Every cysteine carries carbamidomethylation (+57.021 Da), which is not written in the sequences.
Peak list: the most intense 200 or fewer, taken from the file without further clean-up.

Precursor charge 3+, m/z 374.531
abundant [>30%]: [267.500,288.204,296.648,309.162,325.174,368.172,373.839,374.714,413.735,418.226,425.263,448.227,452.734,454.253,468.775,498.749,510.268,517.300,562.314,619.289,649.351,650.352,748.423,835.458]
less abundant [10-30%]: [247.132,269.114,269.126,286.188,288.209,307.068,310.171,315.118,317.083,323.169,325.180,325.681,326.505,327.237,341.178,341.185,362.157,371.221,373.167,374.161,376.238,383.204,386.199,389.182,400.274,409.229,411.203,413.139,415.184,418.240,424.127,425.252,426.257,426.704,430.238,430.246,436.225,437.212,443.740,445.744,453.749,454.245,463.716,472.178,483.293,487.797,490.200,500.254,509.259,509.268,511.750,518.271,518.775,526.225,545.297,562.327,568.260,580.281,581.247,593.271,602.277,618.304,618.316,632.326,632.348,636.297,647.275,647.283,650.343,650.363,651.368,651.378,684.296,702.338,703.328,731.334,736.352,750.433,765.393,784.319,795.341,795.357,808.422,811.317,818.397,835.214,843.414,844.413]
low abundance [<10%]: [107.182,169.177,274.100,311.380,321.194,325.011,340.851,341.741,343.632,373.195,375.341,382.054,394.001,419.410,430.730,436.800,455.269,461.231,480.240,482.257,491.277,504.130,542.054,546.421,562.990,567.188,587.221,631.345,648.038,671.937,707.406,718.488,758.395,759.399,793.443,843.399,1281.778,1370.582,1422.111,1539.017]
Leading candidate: SQASVSHHLR
Estimated confidence: very strong
Other contenders: none
Elemental formula: C46H76N18O15 | Matched intensity: 18% | Backbone bonds with an ion: 7 of 9 | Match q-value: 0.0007 | Protein's organism: Candidatus Lokiarchaeum | Measured neutral mass: 1120.571 Da
Matched peaks:
288.204  y2 +LR
425.263  y3 +H
562.327  y4 +H
649.351  y5 +S
325.180  y5++
748.423  y6 +V
835.458  y7 +S
418.226  y7++
453.749  y8++ +A
545.297  y4-NH3
631.345  y5-H2O
632.326  y5-NH3
409.229  y7-H2O++
509.268  y9-NH3++
269.126  b3-H2O
650.352  y5 isotope

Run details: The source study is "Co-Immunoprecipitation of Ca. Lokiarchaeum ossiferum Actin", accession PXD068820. The sample is from Candidatus Lokiarchaeum ossiferum. Sample conditions: material: formaldehyde-crosslinked cell lysate; treatment: anti-Lokiactin antibody pull-down; extract: immunoprecipitation, on-bead digest. Digestion of the proteins employed trypsin. MS used: timsTOF HT.